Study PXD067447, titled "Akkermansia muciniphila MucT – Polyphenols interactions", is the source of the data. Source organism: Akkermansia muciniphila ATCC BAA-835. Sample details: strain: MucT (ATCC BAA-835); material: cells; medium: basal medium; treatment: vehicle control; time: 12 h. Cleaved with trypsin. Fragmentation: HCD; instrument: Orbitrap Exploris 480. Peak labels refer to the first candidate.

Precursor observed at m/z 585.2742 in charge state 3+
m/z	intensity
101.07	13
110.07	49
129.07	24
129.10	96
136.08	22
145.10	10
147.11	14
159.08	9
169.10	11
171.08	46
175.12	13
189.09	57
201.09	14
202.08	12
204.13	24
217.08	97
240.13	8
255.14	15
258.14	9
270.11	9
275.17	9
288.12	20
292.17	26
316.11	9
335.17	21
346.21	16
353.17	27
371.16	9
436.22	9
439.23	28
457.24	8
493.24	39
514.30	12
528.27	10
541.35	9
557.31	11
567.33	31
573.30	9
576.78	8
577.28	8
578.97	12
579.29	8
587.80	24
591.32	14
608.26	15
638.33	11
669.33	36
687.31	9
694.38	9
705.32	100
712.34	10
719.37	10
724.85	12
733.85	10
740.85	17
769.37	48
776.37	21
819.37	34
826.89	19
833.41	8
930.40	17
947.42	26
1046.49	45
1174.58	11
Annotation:
147.11 y1
204.13 y2
335.17 y3
436.22 y4
493.24 y5
705.32 y7
353.17 y7++
819.37 y8
947.42 y9
1046.49 y10
1174.58 y11
587.80 y11++
669.33 y12++
733.85 y13++
769.37 y14++
826.89 y15++
217.08 b2
288.12 b3
129.10 y1-H2O
687.31 y7-H2O
930.40 y9-NH3
579.29 y11-NH3++
724.85 y13-H2O++
270.11 b3-H2O
189.09 a2
159.08 int GT
201.09 int AE
292.17 int YK
316.11 int DAE
371.16 int PDGT
439.23 int VQNP
101.07 immonium Q
136.08 immonium Y
Possible identities:
1) TDAEYKVQNPDGTMGK (prob. 0.99)
Calculated mass: 1752.7989 Da
Explained intensity: 67%
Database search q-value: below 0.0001
Taxon: Akkermansia muciniphila